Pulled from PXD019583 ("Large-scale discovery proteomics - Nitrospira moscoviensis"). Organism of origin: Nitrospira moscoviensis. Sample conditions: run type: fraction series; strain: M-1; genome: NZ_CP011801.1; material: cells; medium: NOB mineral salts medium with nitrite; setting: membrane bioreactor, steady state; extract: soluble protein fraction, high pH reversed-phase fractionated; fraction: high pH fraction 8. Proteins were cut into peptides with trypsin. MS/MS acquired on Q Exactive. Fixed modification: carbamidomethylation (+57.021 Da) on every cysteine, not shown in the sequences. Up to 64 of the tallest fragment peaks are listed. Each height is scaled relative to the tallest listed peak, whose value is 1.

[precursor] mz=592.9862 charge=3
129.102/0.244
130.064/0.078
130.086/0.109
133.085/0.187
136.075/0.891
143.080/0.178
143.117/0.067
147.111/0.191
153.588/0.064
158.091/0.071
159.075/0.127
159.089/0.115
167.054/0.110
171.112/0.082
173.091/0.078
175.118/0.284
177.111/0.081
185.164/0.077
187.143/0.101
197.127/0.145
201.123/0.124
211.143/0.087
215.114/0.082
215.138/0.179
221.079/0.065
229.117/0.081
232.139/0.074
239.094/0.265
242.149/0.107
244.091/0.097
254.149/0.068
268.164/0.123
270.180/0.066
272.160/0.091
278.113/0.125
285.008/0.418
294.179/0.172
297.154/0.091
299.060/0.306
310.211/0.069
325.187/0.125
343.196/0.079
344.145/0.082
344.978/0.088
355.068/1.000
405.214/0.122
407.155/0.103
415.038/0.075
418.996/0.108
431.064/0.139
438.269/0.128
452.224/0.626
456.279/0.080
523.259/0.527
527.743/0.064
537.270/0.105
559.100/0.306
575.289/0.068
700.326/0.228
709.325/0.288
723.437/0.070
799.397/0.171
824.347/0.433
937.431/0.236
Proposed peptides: {"AAVTLLTAVLDDAAGYGR": "confident, 99%"}
Theoretical neutral mass: 1775.9418 Da
Mass error: -2.8 ppm
Protein's organism: Nitrospira moscoviensis
Observed mass: 1775.937 Da
Assigned peaks: 136.075: immonium Y; 143.080: b2; 158.091: y1-NH3; 175.118: y1; 215.114: y2-NH3; 232.139: y2; 242.149: b3; 254.149: int. AVT-H2O; 272.160: int. AVT; 278.113: int. GYG; 325.187: b4-H2O; 343.196: b4; 344.145: int. LDD; 438.269: b5-H2O; 452.224: y4; 456.279: b5; 523.259: y5; 709.325: y7; 723.437: b8-H2O; 824.347: y8; 937.431: y9